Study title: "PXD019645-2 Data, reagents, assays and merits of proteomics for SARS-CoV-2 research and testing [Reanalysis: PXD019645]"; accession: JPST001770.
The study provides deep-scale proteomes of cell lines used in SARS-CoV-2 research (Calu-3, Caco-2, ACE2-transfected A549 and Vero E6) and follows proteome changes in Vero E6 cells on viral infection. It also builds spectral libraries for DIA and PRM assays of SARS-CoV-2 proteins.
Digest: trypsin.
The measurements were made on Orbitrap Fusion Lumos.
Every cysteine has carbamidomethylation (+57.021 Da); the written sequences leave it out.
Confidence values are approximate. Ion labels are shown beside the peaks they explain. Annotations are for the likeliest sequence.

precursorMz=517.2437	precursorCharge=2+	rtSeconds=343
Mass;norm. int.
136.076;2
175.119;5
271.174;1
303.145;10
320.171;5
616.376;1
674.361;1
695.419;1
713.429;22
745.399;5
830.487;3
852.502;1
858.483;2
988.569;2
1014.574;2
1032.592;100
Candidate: GLMCQAPEK (possible, 60%)
Precursor neutral mass: 1032.473 Da